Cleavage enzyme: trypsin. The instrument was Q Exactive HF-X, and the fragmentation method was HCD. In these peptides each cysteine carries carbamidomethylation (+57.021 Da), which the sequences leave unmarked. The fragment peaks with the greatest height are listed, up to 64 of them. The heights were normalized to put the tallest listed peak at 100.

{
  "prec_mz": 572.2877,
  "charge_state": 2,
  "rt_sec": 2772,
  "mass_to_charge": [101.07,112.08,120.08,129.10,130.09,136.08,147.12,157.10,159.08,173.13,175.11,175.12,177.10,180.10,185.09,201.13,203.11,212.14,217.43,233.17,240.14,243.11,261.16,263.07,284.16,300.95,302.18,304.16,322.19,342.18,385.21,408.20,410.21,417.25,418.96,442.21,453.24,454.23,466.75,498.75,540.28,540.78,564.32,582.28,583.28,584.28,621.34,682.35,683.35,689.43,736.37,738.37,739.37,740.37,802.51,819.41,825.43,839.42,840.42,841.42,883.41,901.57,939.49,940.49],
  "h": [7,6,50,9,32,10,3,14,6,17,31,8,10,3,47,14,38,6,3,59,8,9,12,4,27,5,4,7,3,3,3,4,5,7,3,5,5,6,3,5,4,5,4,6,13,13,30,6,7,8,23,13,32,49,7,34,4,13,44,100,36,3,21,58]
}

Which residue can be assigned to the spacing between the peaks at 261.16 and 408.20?
A gap of 147.04 fits methionine (M) with oxidation, residue mass 147.04.

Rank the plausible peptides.
FIM(ox)DGFIER [99%]

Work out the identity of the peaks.
y1 175.12, y2 304.16, y3 417.25, y4 564.32, y5 621.34, y6 736.37, y7 883.41, y7^2 442.21, y8^2 498.75, b2 261.16, b3 408.20, y7-CH4SO 819.41, y7-CH4SO^2 410.21, y8-CH4SO^2 466.75, a2 233.17, precursor-CH4SO^2 540.28, immonium F 120.08, precursor-CH4SO^2 M+1 540.78

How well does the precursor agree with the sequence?
Error in ppm: +15.6 (calculated m/z 572.2788).

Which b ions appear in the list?
b2 and b3.

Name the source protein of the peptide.
DUF1831 domain-containing protein (RAK27_16450, A0AAW9K347, Carnobacterium maltaromaticum), residues 99 to 107.

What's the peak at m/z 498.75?
The annotation at m/z 498.75 is y8^2, which stands for the last 8 residues (IMDGFIER), charge 2+.